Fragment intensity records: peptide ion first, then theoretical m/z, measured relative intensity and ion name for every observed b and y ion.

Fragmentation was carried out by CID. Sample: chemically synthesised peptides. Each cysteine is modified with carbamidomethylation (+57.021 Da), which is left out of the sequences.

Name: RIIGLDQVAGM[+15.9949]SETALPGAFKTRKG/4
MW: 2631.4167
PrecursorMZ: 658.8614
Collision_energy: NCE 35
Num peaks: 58
270.192 2 b2
277.195 1 b5²⁺
295.193 1 y5²⁺
321.191 1 y9³⁺
334.708 2 b6²⁺
358.885 1 y10³⁺
368.727 1 y6²⁺
383.277 5 b3
398.737 6 b7²⁺
416.247 2 y12³⁺
440.298 3 b4
448.272 27 b8²⁺
461.283 2 y4
481.283 6 y9²⁺
483.790 10 b9²⁺
488.272 2 y14³⁺
512.301 10 b10²⁺
537.825 13 y10²⁺
553.382 10 b5
556.291 22 y16³⁺
573.343 11 y11²⁺
579.970 42 y17³⁺
585.819 10 b11²⁺
589.378 4 y5
612.993 15 y18³⁺
623.867 15 y12²⁺
629.335 10 b12²⁺
668.409 4 b6
688.388 22 y13²⁺
693.856 11 b13²⁺
724.721 2 b21³⁺
731.716 1 y21³⁺
731.904 39 y14²⁺
736.446 9 y6
744.380 4 b14²⁺
750.723 4 y22³⁺
758.403 1 b22³⁺
779.898 2 b15²⁺
788.418 4 y23³⁺
796.468 27 b7
805.422 20 y15²⁺
807.484 2 y7
810.437 4 b23³⁺
826.112 8 y24³⁺
833.933 100 y16²⁺
836.440 7 b16²⁺
853.135 7 b24³⁺
864.505 4 y8
869.451 91 y17²⁺
884.967 2 b17²⁺
895.536 19 b8
913.477 1 b18²⁺
918.985 12 y18²⁺
961.558 1 y9
966.573 10 b9
1023.595 4 b10
1074.642 3 y10
1145.679 2 y11

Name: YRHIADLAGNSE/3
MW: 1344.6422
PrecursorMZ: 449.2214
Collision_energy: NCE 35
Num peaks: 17
148.060 15 y1
235.092 11 y2
285.661 9 b4²⁺
320.172 1 b2
321.180 23 b5²⁺
378.693 15 b6²⁺
406.157 2 y4
435.235 13 b7²⁺
457.231 13 b3
470.754 42 b8²⁺
499.264 15 b9²⁺
556.286 99 b10²⁺
570.315 3 b4
591.797 16 y11²⁺
599.802 100 b11²⁺
641.352 1 b5
756.379 2 b6

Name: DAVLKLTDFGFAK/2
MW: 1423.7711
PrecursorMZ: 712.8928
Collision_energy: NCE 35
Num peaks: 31
218.150 4 y2
286.140 24 b3
342.671 3 y6²⁺
365.218 2 y3
371.229 6 b7²⁺
393.195 2 y7²⁺
399.224 13 b4
422.240 7 y4
428.742 3 b8²⁺
502.277 6 b9²⁺
513.785 9 y9²⁺
527.319 6 b5
530.787 5 b10²⁺
569.308 100 y5
570.327 40 y10²⁺
604.322 12 b11²⁺
619.861 15 y11²⁺
639.840 6 b12²⁺
640.403 24 b6
655.379 36 y12²⁺
684.335 73 y6
741.451 11 b7
785.383 48 y7
856.477 86 b8
898.467 93 y8
1003.546 4 b9
1026.562 57 y9
1060.567 7 b10
1139.646 17 y10
1207.636 9 b11
1278.673 15 b12